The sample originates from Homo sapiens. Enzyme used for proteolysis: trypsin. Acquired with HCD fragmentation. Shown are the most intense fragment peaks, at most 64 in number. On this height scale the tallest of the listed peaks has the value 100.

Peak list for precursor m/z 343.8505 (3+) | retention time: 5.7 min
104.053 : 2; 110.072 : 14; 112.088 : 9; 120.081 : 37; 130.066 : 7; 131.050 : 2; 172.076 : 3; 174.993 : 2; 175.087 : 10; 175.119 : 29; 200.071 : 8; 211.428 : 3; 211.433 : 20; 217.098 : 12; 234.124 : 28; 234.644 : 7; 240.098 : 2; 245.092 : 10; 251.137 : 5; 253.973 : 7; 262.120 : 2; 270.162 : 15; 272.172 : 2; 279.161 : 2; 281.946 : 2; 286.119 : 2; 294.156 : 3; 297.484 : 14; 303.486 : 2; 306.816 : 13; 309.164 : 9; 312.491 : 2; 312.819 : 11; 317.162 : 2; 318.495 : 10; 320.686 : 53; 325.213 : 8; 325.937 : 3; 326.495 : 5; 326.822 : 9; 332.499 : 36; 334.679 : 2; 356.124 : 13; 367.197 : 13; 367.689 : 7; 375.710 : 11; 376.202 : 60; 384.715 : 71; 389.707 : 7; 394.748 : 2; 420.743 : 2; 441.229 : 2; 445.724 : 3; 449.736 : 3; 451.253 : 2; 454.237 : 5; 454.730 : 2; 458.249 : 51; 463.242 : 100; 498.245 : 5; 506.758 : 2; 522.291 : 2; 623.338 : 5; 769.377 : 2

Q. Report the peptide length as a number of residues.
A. 8 residues long.

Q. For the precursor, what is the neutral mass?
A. It is 1028.530 Da, since (m/z − 1.00728) × 3 gives that value.

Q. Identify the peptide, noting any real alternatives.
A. NFQTAHRR (prob. 0.99)

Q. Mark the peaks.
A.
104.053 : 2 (none); 110.072 : 14 (H immonium); 112.088 : 9 (R-NH3 immonium); 120.081 : 37 (F immonium); 130.066 : 7 (none); 131.050 : 2 (none); 172.076 : 3 (none); 174.993 : 2 (none); 175.087 : 10 (none); 175.119 : 29 (y1); 200.071 : 8 (none); 211.428 : 3 (none); 211.433 : 20 (none); 217.098 : 12 (none); 234.124 : 28 (a2); 234.644 : 7 (y3 2+); 240.098 : 2 (none); 245.092 : 10 (b2-NH3); 251.137 : 5 (none); 253.973 : 7 (none); 262.120 : 2 (b2); 270.162 : 15 (y4 2+); 272.172 : 2 (none); 279.161 : 2 (none); 281.946 : 2 (none); 286.119 : 2 (none); 294.156 : 3 (none); 297.484 : 14 (none); 303.486 : 2 (none); 306.816 : 13 (none); 309.164 : 9 (none); 312.491 : 2 (none); 312.819 : 11 (none); 317.162 : 2 (none); 318.495 : 10 (none); 320.686 : 53 (y5 2+); 325.213 : 8 (none); 325.937 : 3 (none); 326.495 : 5 (none); 326.822 : 9 (none); 332.499 : 36 (none); 334.679 : 2 (none); 356.124 : 13 (none); 367.197 : 13 (none); 367.689 : 7 (none); 375.710 : 11 (y6-H2O 2+); 376.202 : 60 (y6-NH3 2+); 384.715 : 71 (y6 2+); 389.707 : 7 (none); 394.748 : 2 (none); 420.743 : 2 (none); 441.229 : 2 (none); 445.724 : 3 (none); 449.736 : 3 (y7-NH3 2+); 451.253 : 2 (y3-NH3); 454.237 : 5 (none); 454.730 : 2 (none); 458.249 : 51 (y7 2+); 463.242 : 100 (none); 498.245 : 5 (none); 506.758 : 2 (none); 522.291 : 2 (y4-NH3); 623.338 : 5 (y5-NH3); 769.377 : 2 (none)

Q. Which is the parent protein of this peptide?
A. PC4 and SFRS1-interacting protein (PSIP1, O75475), residues 293 to 300.

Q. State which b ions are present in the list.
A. b2.

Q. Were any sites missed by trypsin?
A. Yes; the enzyme missed 1, after R7.

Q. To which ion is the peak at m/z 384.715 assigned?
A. Peak at m/z 384.715, assigned y6 2+: the last 6 residues (QTAHRR), charge 2+.